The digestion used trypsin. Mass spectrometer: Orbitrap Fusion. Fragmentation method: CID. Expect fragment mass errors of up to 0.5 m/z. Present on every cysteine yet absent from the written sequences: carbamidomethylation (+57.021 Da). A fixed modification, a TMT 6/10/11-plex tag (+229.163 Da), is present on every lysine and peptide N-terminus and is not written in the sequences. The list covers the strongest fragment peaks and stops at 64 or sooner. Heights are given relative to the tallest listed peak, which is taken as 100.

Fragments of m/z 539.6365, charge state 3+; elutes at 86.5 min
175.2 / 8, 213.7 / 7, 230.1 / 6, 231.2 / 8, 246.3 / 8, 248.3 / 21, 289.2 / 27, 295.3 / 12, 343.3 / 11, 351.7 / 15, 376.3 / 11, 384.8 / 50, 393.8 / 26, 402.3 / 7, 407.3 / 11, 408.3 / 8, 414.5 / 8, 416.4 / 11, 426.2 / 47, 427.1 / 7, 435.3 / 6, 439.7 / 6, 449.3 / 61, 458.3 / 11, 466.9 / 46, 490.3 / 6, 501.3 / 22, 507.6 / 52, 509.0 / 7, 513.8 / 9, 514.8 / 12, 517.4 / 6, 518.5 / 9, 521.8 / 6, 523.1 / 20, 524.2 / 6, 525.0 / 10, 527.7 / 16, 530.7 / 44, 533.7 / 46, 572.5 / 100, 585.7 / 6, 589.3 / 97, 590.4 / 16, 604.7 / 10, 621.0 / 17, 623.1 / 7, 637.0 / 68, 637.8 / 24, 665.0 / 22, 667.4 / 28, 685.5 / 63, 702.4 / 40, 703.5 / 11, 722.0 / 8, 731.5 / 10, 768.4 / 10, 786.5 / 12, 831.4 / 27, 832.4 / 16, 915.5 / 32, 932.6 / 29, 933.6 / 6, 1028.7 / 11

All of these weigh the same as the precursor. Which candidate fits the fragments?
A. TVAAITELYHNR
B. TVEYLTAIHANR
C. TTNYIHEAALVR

The peptide is TVAAITELYHNR (A). The b and y ion matches total 21 for A, 4 for B and 4 for C.

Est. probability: 0.99
Matched peaks:
ion	m/z
y1	175.2
y3++	213.7
y2	289.2
y4++	295.3
y5++	351.7
b6-H2O++	384.8
b6++	393.8
a2	402.3
y6-H2O++	407.3
y6++	416.4
y3	426.2
y3 isotope	427.1
b7-H2O++	449.3
y7++	466.9
b3	501.3
parent-H2O+++	533.7
b4	572.5
y4	589.3
y4 isotope	590.4
b10++	665.0
b5-H2O	667.4
b5	685.5
y5	702.4
y5 isotope	703.5
b11++	722.0
b6	786.5
y6	831.4
y6 isotope	832.4
b7	915.5
y7	932.6
y7 isotope	933.6
b8	1028.7